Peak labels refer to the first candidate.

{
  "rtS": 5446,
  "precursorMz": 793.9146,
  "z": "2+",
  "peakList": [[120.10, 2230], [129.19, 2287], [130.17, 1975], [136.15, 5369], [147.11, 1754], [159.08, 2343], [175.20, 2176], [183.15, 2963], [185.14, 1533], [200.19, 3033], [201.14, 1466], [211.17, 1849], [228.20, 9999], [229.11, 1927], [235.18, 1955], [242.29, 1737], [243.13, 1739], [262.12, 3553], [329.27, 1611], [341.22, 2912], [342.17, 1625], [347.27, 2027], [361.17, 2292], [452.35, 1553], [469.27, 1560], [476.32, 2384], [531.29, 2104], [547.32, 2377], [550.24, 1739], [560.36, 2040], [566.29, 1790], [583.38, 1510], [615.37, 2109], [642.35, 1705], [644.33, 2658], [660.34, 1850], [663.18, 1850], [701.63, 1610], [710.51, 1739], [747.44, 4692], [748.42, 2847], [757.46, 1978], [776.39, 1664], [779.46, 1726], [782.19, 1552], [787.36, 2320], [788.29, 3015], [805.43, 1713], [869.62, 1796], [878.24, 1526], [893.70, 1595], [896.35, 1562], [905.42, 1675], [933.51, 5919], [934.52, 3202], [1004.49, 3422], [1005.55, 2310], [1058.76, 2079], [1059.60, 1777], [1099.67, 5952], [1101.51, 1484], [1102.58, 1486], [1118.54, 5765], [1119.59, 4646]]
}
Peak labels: 147.11 -> y1, 347.27 -> y3, 476.32 -> y4, 547.32 -> y5, 660.34 -> y6, 747.44 -> y7, 933.51 -> y8, 1004.49 -> y9, 1118.54 -> y10, 228.20 -> b2, 341.22 -> b3, 469.27 -> b4, 583.38 -> b5, 129.19 -> y1-H2O, 329.27 -> y3-H2O, 642.35 -> y6-H2O, 1101.51 -> y10-NH3, 211.17 -> b2-NH3, 452.35 -> b4-NH3, 566.29 -> b5-NH3, 200.19 -> a2, 159.08 -> imm(W), 748.42 -> y7 isotope, 934.52 -> y8 isotope, 1005.55 -> y9 isotope, 1119.59 -> y10 isotope
Sequence: LNLQNAWSLAEAEK [almost certain]
PTMs: none
Chemical formula: C70H111N19O23
Theoretical neutral mass: 1585.8100 Da
Intensity explained: 48%
Neutral mass: 1585.815 Da
Order not shown by the fragments: L1-N2, A12-E13

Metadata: The digest was prepared with trypsin. Acquisition: HCD on Orbitrap Fusion. Fragment m/z values are accurate only to about 0.5.